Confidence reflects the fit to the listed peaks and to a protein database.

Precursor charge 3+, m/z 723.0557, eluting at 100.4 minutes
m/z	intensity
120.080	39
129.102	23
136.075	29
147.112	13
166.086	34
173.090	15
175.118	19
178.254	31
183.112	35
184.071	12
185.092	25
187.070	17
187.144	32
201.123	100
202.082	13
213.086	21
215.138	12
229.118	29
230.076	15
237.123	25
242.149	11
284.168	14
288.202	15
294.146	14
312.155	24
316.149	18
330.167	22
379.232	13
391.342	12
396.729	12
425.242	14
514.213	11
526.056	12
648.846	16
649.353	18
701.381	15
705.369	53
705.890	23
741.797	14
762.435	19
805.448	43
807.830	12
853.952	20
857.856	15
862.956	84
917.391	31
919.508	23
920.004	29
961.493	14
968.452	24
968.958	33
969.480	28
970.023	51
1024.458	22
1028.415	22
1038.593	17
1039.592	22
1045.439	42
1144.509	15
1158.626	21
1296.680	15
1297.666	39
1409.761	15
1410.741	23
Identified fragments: 147.112 y1 | 284.168 y2 | 1038.593 y9 | 1296.680 y11 | 648.846 y11 2+ | 1409.761 y12 | 805.448 y14 2+ | 862.956 y15 2+ | 919.508 y16 2+ | 970.023 y17 2+ | 229.118 b2 | 330.167 b3 | 129.102 y1-H2O | 853.952 y15-H2O 2+ | 961.493 y17-NH3 2+ | 312.155 b3-H2O | 425.242 b4-H2O | 201.123 a2 | 316.149 int(LDS) | 649.353 y11 2+ iso1 | 920.004 y16 2+ iso1 | 1039.592 y9 iso1
Call: EVTLDSLLEEGVLDKEIHK (0.99)
Formula: C95H159N23O34 | Monoisotopic mass: 2166.1420 Da | Cleavages seen: 9 of 18 | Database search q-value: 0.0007 | Neutral mass: 2166.145 Da | Order not shown by the fragments: E1-V2, S6-L7, G11-I17

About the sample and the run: Experimental condition: organism: Saccharomyces cerevisiae. The proteins had been digested by trypsin. Fragmentation type: HCD.